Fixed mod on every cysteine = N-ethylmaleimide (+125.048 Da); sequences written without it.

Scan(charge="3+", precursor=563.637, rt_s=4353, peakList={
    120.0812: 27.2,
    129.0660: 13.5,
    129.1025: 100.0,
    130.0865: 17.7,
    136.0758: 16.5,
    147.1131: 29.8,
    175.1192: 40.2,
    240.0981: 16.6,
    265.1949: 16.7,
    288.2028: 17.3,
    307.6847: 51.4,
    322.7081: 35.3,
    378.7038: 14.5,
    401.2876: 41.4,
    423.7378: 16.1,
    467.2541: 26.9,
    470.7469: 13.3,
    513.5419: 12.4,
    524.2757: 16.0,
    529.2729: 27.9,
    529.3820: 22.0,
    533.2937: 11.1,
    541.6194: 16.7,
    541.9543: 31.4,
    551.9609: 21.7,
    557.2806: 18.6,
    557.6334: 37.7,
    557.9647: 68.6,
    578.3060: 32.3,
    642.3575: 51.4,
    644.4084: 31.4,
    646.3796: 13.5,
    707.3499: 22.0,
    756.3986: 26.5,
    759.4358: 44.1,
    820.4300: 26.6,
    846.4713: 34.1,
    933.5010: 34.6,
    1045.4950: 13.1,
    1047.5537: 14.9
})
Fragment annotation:
* 175.1192 = y1 +R
* 288.2028 = y2 +L
* 401.2876 = y3 +I
* 529.3820 = y4 +K
* 265.1949 = y4(2+)
* 644.4084 = y5 +D
* 322.7081 = y5(2+)
* 759.4358 = y6 +D
* 846.4713 = y7 +S
* 423.7378 = y7(2+)
* 933.5010 = y8 +S
* 467.2541 = y8(2+)
* 1047.5537 = y9 +N
* 524.2757 = y9(2+)
* 529.2729 = b5
* 642.3575 = b6 +I
* 756.3986 = b7 +N
* 378.7038 = b7(2+)
* 1045.4950 = b10 +SSD
* 129.1025 = a2
* 557.6334 = precursor-H2O(3+)
* 557.9647 = precursor-NH3(3+)
Peptide call: VGRDTINSSDDKILR [99%]
Chemical formula: C69H121N23O26
Backbone bonds with an ion: 10 of 14
Protein: Vinculin (Vinc, O46037)
Protein positions: 56-70
Neutral mass: 1687.889 Da

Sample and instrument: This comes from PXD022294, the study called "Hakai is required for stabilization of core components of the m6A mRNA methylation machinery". The material is from Drosophila melanogaster. Sample details: strain: S2R+; material: cells; genotype: control knockdown (lacZ dsRNA). Digestion of the proteins employed trypsin. Mass spectrometer: Q Exactive Plus. Fragmentation method: HCD.